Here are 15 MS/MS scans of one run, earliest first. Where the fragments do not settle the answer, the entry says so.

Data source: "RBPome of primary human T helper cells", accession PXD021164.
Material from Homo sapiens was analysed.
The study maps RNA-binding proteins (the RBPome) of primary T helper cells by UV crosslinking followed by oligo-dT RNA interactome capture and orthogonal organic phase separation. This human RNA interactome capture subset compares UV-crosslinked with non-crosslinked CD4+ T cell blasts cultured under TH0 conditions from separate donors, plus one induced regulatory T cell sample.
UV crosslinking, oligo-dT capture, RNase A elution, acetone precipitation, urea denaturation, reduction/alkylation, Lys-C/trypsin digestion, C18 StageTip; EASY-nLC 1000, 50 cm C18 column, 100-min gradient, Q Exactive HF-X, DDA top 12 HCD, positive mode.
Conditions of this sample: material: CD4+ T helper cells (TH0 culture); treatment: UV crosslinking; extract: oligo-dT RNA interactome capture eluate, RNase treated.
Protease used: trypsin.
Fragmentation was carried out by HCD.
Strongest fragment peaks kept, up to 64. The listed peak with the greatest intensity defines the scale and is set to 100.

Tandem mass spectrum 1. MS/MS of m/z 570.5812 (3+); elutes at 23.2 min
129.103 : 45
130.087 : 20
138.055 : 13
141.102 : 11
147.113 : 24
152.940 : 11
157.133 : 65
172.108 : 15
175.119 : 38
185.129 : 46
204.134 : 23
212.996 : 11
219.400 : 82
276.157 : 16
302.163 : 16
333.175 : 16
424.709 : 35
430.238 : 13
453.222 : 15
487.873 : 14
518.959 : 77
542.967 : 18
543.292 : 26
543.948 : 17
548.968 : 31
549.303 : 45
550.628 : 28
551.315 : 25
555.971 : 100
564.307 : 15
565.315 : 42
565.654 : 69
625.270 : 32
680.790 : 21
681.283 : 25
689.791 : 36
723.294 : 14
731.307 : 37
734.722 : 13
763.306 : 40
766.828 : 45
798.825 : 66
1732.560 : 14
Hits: {"IAM[Oxidation]END[Carbamidomethyl]DGRTEEEK": "outside chance, 15%", "IAM[Oxidation]ENDD[Carbamidomethyl]GRTEEEK": "outside chance, 15%", "IAM[Oxidation]ENDDGRTEEE[Carbamidomethyl]K": "outside chance, 10%", "IAM[Oxidation]ENDDGRTE[Carbamidomethyl]EEK": "outside chance, 10%"}
Marked peaks under the best match:
129.103: y_1-18
130.087: y_1-17
147.113: y_1
157.133: a_2
185.129: b_2
276.157: y_2
424.709: y_7^2+
625.270: y_10^2+
680.790: y_11-18^2+
681.283: y_11-17^2+
689.791: y_11^2+
731.307: y_12-64^2+
763.306: y_12^2+
766.828: y_13-64^2+
798.825: y_13^2+

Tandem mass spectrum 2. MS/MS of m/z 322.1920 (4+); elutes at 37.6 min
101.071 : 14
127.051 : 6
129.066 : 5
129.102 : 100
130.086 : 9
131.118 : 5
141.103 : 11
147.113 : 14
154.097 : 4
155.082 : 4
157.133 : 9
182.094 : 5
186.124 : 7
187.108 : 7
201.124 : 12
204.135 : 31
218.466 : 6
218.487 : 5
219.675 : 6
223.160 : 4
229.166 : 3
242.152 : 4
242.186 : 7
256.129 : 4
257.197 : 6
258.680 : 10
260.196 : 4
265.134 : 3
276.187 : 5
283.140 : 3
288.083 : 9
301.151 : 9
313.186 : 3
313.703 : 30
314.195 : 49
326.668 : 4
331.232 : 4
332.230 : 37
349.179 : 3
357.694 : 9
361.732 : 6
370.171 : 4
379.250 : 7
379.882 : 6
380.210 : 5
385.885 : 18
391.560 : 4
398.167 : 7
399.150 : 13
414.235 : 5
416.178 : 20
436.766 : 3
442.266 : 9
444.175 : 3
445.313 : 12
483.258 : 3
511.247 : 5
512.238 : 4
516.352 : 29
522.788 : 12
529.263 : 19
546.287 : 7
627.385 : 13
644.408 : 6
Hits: {"LKGDDLQAIK[Carbamidomethyl]K": "favoured, 70%"}
Marked peaks:
101.071: imm. Q
129.102: y_1-18
130.086: y_1-17
141.103: b_3-18^2+
147.113: y_1
223.160: y_3^2+
242.186: b_2
256.129: b_5-18^2+
258.680: y_4^2+
265.134: b_5^2+
288.083: int. GDD
301.151: int. KGD
313.186: int. LQA
314.195: y_5-17^2+
332.230: y_2
379.250: y_6^2+
391.560: y_10^3+
414.235: b_4
416.178: int. KGDD
436.766: y_7^2+
445.313: y_3
511.247: b_5-18
512.238: b_5-17
516.352: y_4
522.788: y_9^2+
529.263: b_5
627.385: y_5-17
644.408: y_5

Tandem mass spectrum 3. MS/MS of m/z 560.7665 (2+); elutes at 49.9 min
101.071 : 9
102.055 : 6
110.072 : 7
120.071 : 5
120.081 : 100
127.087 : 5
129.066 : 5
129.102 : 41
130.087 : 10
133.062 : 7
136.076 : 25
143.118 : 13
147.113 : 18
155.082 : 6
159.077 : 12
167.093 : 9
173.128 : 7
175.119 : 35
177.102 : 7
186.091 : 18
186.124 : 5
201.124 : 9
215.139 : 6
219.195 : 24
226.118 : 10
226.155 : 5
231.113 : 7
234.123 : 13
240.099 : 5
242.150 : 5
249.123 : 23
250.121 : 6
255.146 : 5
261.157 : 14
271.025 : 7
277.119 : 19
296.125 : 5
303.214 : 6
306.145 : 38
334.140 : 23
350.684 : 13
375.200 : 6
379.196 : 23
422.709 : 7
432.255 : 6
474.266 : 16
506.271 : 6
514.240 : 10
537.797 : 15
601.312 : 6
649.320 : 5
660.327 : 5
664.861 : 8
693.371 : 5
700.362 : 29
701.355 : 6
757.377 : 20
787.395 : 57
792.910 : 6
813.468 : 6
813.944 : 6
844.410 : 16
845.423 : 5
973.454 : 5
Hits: no reliable match

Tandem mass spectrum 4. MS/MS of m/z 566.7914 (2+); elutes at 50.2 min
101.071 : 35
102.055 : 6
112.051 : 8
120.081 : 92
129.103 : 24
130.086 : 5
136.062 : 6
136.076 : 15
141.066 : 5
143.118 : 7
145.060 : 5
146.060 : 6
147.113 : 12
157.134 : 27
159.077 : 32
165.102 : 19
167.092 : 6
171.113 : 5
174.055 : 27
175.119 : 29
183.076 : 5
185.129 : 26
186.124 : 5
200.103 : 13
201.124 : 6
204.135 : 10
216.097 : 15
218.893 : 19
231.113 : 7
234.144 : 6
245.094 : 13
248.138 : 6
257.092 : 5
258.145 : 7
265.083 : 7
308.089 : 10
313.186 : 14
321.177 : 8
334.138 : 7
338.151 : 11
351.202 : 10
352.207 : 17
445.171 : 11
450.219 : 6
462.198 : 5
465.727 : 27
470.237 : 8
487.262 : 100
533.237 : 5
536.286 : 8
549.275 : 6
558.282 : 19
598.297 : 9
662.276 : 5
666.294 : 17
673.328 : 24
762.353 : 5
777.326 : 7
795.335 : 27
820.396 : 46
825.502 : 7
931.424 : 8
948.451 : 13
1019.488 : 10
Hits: {"LAQFE[Carbamidomethyl]PSQR": "probable, 90%"}
Marked peaks:
101.071: imm. Q
120.081: imm. F
157.134: a_2
175.119: y_1
185.129: b_2
200.103: int. AQ
216.097: int. SQ
313.186: b_3
334.138: int. FE[Carbamidomethyl]
462.198: int. QFE[Carbamidomethyl]
465.727: y_7-18^2+
470.237: y_4-17
487.262: y_4
533.237: int. AQFE[Carbamidomethyl]
558.282: prec-17^2+
673.328: y_5
820.396: y_6
931.424: y_7-17
948.451: y_7
1019.488: y_8

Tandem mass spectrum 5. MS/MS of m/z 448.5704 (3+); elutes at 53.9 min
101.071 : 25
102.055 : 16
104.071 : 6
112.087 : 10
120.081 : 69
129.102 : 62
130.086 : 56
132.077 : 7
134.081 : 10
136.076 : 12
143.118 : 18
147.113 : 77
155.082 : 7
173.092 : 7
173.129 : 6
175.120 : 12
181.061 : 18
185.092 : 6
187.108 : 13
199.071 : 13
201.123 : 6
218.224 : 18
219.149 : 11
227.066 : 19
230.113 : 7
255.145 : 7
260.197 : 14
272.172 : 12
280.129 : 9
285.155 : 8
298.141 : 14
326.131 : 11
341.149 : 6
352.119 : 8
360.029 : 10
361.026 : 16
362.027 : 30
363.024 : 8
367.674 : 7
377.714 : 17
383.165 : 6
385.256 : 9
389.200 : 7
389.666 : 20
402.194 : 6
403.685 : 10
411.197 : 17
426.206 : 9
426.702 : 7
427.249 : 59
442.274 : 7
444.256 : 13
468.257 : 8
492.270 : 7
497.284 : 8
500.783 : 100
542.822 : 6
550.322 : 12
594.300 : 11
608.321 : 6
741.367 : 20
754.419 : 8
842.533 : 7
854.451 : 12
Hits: {"EDVFVH[Carbamidomethyl]QTAIK": "favoured, 70%"}
Marked peaks:
101.071: imm. Q
102.055: a_1
120.081: imm. F
129.102: y_1-18
130.086: y_1-17
147.113: y_1
155.082: int. TA-18
173.092: int. TA
227.066: b_2-18
230.113: int. QT
260.197: y_2
326.131: b_3-18
377.714: y_6^2+
427.249: y_7^2+
492.270: y_8-17^2+
500.783: y_8^2+
550.322: y_9^2+
754.419: y_6

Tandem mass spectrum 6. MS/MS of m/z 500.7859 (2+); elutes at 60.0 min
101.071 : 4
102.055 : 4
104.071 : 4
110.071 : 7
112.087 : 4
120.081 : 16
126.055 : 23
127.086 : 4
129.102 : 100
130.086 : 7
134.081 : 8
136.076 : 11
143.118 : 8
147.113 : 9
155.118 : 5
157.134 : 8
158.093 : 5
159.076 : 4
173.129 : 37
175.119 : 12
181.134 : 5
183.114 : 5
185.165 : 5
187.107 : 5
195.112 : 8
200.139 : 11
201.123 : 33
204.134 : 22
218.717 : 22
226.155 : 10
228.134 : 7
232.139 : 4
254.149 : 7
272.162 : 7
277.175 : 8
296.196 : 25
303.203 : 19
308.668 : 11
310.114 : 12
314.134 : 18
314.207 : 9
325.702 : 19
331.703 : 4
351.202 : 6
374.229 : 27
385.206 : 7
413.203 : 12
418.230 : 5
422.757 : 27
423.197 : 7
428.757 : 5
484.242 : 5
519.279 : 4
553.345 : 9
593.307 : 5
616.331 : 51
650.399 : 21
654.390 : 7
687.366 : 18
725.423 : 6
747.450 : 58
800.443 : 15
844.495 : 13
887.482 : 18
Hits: {"ISLAPTD[Carbamidomethyl]VK": "outside chance, 25%", "ISLAPTDVK[Carbamidomethyl]": "outside chance, 10%"}
Marked peaks under the best match:
129.102: y_1-18
130.086: y_1-17
147.113: y_1
173.129: a_2
183.114: b_2-18
201.123: b_2
254.149: int. SLA-18
272.162: int. SLA
296.196: b_3-18
308.668: y_5^2+
314.207: b_3
418.230: y_3
519.279: y_4
616.331: y_5
687.366: y_6
887.482: y_8

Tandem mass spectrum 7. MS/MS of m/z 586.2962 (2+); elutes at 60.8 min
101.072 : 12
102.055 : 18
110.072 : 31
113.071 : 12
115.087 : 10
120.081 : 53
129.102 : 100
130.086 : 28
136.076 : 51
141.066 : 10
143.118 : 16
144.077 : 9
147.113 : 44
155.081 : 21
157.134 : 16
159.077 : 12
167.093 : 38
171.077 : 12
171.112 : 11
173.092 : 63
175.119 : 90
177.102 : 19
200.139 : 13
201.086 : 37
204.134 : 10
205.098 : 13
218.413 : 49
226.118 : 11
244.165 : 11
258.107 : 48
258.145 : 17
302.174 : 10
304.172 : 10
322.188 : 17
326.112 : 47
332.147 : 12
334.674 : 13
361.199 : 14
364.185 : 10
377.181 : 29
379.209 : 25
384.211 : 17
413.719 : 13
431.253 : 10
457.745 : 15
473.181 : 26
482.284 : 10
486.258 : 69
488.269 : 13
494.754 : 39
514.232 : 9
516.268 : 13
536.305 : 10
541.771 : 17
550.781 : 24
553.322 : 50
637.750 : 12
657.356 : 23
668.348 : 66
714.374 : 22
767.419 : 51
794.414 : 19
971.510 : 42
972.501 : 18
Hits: {"AEGFVDALH[Carbamidomethyl]R": "favoured, 75%"}
Marked peaks:
102.055: imm. E
110.072: imm. H
120.081: imm. F
173.092: a_2
175.119: y_1
177.102: int. GF-28
201.086: b_2
205.098: int. GF
258.107: b_3
334.674: y_5^2+
379.209: int. ALH[Carbamidomethyl]
384.211: y_6^2+
457.745: y_7^2+
482.284: y_3
486.258: y_8^2+
541.771: y_9-18^2+
550.781: y_9^2+
553.322: y_4
668.348: y_5
767.419: y_6
971.510: y_8

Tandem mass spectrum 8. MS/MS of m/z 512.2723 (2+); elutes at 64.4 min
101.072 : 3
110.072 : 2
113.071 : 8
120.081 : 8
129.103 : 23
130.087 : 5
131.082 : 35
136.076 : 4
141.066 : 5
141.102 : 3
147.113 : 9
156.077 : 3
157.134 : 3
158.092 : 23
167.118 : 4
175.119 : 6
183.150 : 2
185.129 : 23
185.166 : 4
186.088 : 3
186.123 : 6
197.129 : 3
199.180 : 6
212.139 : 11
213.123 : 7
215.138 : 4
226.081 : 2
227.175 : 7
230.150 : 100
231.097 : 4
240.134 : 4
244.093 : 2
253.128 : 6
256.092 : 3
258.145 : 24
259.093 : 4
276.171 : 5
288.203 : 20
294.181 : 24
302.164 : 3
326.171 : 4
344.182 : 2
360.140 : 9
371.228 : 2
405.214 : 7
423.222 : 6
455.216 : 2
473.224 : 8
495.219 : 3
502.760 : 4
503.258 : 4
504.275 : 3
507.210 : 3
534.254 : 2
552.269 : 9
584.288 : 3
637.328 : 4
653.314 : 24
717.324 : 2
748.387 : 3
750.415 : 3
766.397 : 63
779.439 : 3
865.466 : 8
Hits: {"[Carbamidomethyl]-TVITEEFK": "probable, 85%"}
Marked peaks:
120.081: imm. F
129.103: y_1-18
130.087: y_1-17
131.082: a_1
147.113: y_1
197.129: int. IT-18
215.138: int. IT
230.150: a_2
231.097: int. TE
240.134: b_2-18
258.145: b_2
259.093: int. EE
276.171: y_2-18
294.181: y_2
326.171: int. ITE-18
344.182: int. ITE
360.140: int. TEE
371.228: b_3
405.214: y_3-18
423.222: y_3
473.224: int. ITEE
507.210: int. TEEF
534.254: y_4-18
552.269: y_4
653.314: y_5
748.387: y_6-18
766.397: y_6
865.466: y_7

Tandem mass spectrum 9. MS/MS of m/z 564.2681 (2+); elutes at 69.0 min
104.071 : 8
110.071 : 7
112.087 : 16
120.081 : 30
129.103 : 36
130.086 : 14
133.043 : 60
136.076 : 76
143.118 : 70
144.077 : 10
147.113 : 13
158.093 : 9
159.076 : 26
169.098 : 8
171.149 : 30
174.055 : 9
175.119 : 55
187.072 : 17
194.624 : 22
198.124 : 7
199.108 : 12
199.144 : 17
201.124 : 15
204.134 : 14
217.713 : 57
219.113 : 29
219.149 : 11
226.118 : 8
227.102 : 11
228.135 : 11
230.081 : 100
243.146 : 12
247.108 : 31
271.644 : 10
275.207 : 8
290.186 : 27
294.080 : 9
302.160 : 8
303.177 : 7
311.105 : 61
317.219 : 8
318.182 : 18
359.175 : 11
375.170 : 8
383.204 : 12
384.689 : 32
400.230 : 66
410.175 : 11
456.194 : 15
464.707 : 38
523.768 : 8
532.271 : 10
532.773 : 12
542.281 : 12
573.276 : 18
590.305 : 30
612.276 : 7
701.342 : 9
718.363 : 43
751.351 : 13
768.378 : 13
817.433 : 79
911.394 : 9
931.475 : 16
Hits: {"YM[Oxidation]VQW[Trp->Kynurenin]PGAR": "probable, 90%"}
Marked peaks:
112.087: imm. R-17
136.076: imm. Y
158.093: y_1-17
175.119: y_1
226.118: int. PGA
247.108: b_2-64
303.177: y_3
311.105: b_2
375.170: int. M[Oxidation]VQ
383.204: y_4-17
400.230: y_4
410.175: b_3
532.271: prec-64^2+
532.773: prec-64^2+ M+1
573.276: y_5-17
590.305: y_5
701.342: y_6-17
718.363: y_6
817.433: y_7

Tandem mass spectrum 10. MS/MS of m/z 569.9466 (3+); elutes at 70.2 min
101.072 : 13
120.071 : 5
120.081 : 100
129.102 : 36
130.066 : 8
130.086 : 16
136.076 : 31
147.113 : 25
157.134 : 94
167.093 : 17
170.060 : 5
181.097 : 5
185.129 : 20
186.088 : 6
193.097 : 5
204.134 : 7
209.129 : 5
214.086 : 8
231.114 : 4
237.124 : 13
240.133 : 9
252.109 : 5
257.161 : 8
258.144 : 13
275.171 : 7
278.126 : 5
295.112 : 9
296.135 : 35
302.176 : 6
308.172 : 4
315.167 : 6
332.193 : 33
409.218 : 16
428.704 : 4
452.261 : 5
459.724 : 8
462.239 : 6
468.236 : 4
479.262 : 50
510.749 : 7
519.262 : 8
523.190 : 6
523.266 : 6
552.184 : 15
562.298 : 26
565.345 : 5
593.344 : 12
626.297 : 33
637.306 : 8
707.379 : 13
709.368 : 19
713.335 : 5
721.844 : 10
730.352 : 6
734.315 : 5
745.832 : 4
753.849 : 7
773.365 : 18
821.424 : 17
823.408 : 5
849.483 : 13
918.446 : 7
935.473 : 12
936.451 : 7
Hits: {"AITH[Carbamidomethyl]LNNNFM[Oxidation]FGQK": "favoured, 70%"}
Marked peaks:
101.072: imm. Q
120.081: imm. F
129.102: y_1-18
130.086: y_1-17
147.113: y_1
157.134: a_2
185.129: b_2
186.088: int. GQ
240.133: y_4^2+
257.161: y_2-18
258.144: y_2-17
275.171: y_2
278.126: int. TH[Carbamidomethyl]-18
295.112: int. FM[Oxidation]
296.135: int. TH[Carbamidomethyl]
308.172: int. H[Carbamidomethyl]L
315.167: y_3-17
332.193: y_3
409.218: int. ITH[Carbamidomethyl]
459.724: b_8-17^2+
462.239: b_4-18
468.236: b_8^2+
479.262: y_4
523.266: int. TH[Carbamidomethyl]LN
562.298: y_5-64
565.345: a_5
593.344: b_5
626.297: y_5
707.379: b_6
709.368: y_6-64
753.849: y_12-17^2+
773.365: y_6
821.424: b_7
823.408: y_7-64
918.446: b_8-17
935.473: b_8

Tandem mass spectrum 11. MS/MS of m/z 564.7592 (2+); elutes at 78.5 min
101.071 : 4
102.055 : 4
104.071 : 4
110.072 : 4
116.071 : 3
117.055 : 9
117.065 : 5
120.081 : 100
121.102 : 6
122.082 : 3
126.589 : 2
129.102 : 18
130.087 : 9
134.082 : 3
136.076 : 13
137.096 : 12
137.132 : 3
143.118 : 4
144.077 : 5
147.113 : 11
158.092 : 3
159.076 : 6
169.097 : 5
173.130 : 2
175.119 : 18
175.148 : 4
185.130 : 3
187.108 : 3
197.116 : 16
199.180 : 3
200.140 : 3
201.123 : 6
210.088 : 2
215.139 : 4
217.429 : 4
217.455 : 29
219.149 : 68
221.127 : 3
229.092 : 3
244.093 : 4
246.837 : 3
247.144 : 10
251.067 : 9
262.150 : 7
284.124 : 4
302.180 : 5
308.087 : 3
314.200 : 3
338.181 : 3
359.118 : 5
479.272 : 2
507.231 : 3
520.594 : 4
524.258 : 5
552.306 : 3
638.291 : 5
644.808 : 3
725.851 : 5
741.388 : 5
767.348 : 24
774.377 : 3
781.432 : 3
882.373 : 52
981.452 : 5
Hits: {"FVDGE[Carbamidomethyl]WYR": "favoured, 70%"}
Marked peaks:
120.081: imm. F
136.076: imm. Y
158.092: y_1-17
175.119: y_1
219.149: a_2
244.093: int. GE[Carbamidomethyl]
247.144: b_2
338.181: y_2
359.118: int. DGE[Carbamidomethyl]
507.231: y_3-17
524.258: y_3
767.348: y_5
882.373: y_6
981.452: y_7

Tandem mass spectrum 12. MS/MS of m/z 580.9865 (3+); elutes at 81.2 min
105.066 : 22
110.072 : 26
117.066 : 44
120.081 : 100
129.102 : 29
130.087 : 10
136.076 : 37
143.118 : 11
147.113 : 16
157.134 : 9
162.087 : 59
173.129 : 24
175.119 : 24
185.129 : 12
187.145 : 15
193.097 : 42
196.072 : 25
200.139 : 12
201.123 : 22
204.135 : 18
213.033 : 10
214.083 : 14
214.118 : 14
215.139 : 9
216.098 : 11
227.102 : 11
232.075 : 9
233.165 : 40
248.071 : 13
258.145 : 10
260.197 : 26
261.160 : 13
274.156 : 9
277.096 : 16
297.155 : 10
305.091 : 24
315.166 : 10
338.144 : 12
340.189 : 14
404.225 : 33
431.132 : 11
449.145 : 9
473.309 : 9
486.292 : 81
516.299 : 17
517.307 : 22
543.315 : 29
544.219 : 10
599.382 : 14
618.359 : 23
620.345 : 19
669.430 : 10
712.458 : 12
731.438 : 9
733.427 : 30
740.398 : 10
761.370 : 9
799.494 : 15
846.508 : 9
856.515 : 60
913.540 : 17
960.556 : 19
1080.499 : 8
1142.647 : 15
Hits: {"FLAEHPNVTLTISAAR with an M+1 precursor": "probable, 90%"}
Marked peaks:
110.072: imm. H
120.081: imm. F
175.119: y_1
233.165: a_2
261.160: b_2
297.155: int. NVT-18
315.166: int. NVT
338.144: int. AEH
404.225: y_4
517.307: y_5
618.359: y_6
731.438: y_7
740.398: y_14^2+
913.540: y_9-18
1142.647: y_11

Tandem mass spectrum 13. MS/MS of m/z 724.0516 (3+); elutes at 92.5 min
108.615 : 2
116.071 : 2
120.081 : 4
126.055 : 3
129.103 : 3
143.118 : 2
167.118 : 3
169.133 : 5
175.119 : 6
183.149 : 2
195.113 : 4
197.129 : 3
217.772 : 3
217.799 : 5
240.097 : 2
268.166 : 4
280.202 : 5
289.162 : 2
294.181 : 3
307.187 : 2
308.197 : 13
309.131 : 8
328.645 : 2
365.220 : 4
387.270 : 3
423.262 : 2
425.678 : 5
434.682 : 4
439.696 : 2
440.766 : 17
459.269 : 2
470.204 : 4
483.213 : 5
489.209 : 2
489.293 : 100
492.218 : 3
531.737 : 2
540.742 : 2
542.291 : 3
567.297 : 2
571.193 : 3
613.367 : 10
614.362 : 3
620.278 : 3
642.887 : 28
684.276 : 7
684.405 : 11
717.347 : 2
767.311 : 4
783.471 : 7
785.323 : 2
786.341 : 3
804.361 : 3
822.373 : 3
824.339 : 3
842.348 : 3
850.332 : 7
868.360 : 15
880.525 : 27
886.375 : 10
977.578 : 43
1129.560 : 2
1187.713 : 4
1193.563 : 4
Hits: {"NH[Carbamidomethyl]M[Oxidation]DITTPPLPPVAPEVLR": "uncertain, 55%", "[Carbamidomethyl]-NHM[Oxidation]DITTPPLPPVAPEVLR": "outside chance, 15%"}
Marked peaks under the best match:
167.118: int. PP-28
169.133: int. PV-28
175.119: y_1
195.113: int. PP
197.129: int. PV
268.166: int. PVA
294.181: int. PPV
307.187: y_5^2+
308.197: int. PPL
309.131: b_2
365.220: int. PPVA
387.270: y_3
434.682: b_7-18^2+
440.766: y_8^2+
483.213: b_8-18^2+
489.293: y_9^2+
492.218: b_8^2+
531.737: b_9-18^2+
540.742: b_9^2+
571.193: b_4
613.367: y_5
620.278: b_5-64
642.887: y_12^2+
684.276: b_5
684.405: y_6
767.311: b_6-18
783.471: y_7
785.323: b_6
822.373: b_7-64
868.360: b_7-18
880.525: y_8
886.375: b_7
977.578: y_9
1129.560: b_10-64
1187.713: y_11
1193.563: b_10

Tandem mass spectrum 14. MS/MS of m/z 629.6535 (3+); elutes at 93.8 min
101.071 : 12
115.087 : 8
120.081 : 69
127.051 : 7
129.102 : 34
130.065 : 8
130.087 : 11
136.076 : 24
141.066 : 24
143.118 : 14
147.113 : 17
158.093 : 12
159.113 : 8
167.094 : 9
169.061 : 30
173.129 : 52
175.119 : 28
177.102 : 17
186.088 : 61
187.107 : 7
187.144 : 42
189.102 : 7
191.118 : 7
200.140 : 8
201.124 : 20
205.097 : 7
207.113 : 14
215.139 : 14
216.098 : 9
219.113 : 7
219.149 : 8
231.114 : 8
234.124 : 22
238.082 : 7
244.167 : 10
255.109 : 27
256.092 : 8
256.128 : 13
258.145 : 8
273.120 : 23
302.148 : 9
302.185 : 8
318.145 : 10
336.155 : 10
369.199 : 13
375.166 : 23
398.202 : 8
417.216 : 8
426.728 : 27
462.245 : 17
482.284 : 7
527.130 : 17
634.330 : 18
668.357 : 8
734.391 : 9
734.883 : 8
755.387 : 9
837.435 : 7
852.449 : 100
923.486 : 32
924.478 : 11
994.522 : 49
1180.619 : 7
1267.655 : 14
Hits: {"ANSFTVSSVAAPSWLH[Carbamidomethyl]R": "favoured, 75%"}
Marked peaks:
120.081: imm. F
158.093: a_2
159.113: int. VS-28
169.061: b_2-17
173.129: int. TV-28
175.119: y_1
186.088: b_2
187.107: int. VS
201.124: int. TV
255.109: b_3-18
256.092: b_3-17
256.128: int. APS
258.145: int. SVA
273.120: b_3
318.145: int. SFT-18
336.155: int. SFT
369.199: y_2
426.728: y_6^2+
462.245: y_7^2+
482.284: y_3
634.330: y_11^2+
668.357: y_4
734.391: y_13^2+
755.387: y_5
852.449: y_6
923.486: y_7
994.522: y_8
1180.619: y_10
1267.655: y_11

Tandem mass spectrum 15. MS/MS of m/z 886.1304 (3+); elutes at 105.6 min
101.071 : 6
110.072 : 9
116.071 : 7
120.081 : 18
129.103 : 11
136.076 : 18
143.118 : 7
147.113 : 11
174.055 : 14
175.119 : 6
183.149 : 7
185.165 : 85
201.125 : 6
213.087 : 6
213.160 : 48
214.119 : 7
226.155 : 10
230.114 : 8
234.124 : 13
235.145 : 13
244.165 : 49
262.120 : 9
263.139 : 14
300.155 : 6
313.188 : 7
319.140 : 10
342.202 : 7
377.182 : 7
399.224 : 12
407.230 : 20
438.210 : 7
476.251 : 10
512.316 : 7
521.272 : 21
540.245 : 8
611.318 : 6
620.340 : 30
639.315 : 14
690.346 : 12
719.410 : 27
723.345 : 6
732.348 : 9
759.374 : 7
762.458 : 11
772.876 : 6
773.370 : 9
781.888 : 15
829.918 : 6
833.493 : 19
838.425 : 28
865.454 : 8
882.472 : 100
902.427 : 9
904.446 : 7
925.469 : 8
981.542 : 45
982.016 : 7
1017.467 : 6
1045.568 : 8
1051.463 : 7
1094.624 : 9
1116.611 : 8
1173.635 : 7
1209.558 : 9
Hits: {"LVEGILHAPDAGW[Dioxidation]GNLVYVVNYPK": "probable, 85%"}
Marked peaks:
110.072: imm. H
129.103: y_1-18
136.076: imm. Y
147.113: y_1
185.165: a_2
213.087: int. PD
213.160: b_2
214.119: int. VN
226.155: y_2-18
235.145: int. VY-28
244.165: y_2
263.139: int. VY
300.155: int. EGI
313.188: int. VVN
342.202: b_3
377.182: int. VNY
399.224: b_4
407.230: y_3
476.251: int. YVVN
521.272: y_4
620.340: y_5
719.410: y_6
762.458: b_7
772.876: b_15-18^2+
773.370: b_15-17^2+
781.888: b_15^2+
829.918: b_16-17^2+
833.493: b_8
838.425: b_16^2+
865.454: y_7-17
882.472: y_7
981.542: y_8
1045.568: b_10
1094.624: y_9
1116.611: b_11
1173.635: b_12